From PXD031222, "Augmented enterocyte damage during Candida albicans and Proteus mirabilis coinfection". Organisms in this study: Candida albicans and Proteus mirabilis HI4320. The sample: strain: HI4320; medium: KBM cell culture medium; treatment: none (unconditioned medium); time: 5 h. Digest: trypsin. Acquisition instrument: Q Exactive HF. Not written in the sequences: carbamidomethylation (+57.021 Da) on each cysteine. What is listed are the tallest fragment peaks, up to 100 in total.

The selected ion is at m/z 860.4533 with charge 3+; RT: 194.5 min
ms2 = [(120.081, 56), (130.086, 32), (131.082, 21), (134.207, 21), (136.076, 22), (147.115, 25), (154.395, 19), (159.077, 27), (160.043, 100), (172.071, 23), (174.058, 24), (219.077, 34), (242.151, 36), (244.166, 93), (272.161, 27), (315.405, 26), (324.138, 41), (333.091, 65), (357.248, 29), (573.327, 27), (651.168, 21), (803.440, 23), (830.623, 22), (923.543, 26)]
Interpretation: SALQFAASIAGLMITTEAMVTDLPK (90%)
PTMs: none; Theoretical neutral mass: 2578.3386 Da; Precursor mass error: -0.2 ppm; Intensity explained: 47%; Bonds covered: 7 of 24; Source protein: Chaperonin GroEL (groEL, B4EXE2); Residues: 502-526; Precursor neutral mass: 2578.338 Da; Order not shown by the fragments: S1-A2, Q4-A18, M19-V20, T21-D22
Peak labels: 147.115: y1, 244.166: y2, 357.248: y3, 573.327: y5, 803.440: y7, 159.077: b2, 272.161: b3, 130.086: y1-17, 131.082: a2, 242.151: int(LQ), 120.081: imm F